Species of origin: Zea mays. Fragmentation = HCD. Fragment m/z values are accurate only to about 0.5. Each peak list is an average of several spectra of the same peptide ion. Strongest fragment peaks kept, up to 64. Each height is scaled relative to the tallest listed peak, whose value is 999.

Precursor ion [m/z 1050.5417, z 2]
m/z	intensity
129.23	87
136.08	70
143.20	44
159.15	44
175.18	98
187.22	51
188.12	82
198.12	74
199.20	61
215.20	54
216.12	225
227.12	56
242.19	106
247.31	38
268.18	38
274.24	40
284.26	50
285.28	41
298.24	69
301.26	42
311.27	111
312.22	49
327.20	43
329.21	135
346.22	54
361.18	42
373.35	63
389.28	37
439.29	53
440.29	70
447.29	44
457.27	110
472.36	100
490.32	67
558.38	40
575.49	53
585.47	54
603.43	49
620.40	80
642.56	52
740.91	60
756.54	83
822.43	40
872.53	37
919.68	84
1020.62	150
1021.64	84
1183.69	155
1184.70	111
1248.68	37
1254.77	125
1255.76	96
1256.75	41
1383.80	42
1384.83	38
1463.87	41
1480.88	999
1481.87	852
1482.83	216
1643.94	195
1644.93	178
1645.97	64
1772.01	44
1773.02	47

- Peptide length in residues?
  It has 18 residues.

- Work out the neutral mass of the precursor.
  Result 2099.069 Da; calc: (m/z − 1.00728) × 2.

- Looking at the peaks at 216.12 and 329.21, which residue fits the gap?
  Here the gap is 113.09, a match for leucine or isoleucine (L/I) with its residue mass of 113.08.

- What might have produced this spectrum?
  NTLQYPEAYTYNGIVVVR
Reliability: 99%

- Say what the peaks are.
  - 136.08: imm Y
- 175.18: y1
- 188.12: a2
- 198.12: b2-H2O
- 216.12: b2
- 274.24: y2
- 301.26: a3
- 311.27: b3-H2O
- 329.21: b3
- 373.35: y3
- 439.29: b4-H2O
- 440.29: b4-NH3
- 457.27: b4
- 472.36: y4
- 585.47: y5
- 603.43: b5-NH3
- 620.40: b5
- 642.56: y6
- 740.91: y13²⁺
- 756.54: y7
- 822.43: y14²⁺
- 919.68: y8
- 1020.62: y9
- 1021.64: y9 13C
- 1183.69: y10
- 1184.70: y10 13C
- 1254.77: y11
- 1255.76: y11 13C
- 1383.80: y12
- 1384.83: y12 13C
- 1463.87: y13-NH3
- 1480.88: y13
- 1481.87: y13 13C
- 1643.94: y14
- 1644.93: y14 13C
- 1772.01: y15
- 1773.02: y15 13C

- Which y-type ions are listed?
  y1, y2, y3, y4, y5, y6, y7, y8, y9, y10, y11, y12, y13, y14 and y15.